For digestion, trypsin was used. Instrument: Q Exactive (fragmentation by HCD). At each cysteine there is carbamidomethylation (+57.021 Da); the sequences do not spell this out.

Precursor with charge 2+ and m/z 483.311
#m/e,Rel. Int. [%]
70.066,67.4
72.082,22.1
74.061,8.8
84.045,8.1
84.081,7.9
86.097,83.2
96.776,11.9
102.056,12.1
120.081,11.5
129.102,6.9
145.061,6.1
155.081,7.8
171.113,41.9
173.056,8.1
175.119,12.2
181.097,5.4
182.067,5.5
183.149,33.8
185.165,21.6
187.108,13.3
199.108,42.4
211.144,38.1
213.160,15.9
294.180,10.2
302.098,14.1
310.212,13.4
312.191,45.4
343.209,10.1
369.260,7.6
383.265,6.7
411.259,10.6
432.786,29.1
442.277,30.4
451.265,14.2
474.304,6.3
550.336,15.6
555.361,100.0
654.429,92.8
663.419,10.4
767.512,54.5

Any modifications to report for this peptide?
No reportable modification.

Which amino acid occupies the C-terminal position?
Alanine, written A.

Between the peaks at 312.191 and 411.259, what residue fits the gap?
With a residue mass of 99.068, valine (V) matches the gap of 99.068.

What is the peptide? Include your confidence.
TPLVLVRPA (prob. 0.99)

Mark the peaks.
70.066 (Imm-P) | 72.082 (Imm-V) | 74.061 (a1) | 86.097 (Imm-L/I) | 171.113 (a2) | 181.097 (b2-H2O) | 183.149 (int(PL-CO)) | 185.165 (int(LV-CO)) | 187.108 (y2) | 199.108 (b2) | 211.144 (int(PL)) | 213.160 (int(LV)) | 294.180 (b3-H2O) | 310.212 (int(PLV)) | 312.191 (b3) | 343.209 (y3) | 369.260 (int(LVR)) | 383.265 (a4) | 411.259 (b4) | 432.786 (y8²⁺) | 442.277 (y4) | 474.304 (precursor-H2O²⁺) | 555.361 (y5) | 654.429 (y6) | 767.512 (y7)

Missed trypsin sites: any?
Missed cleavages: none.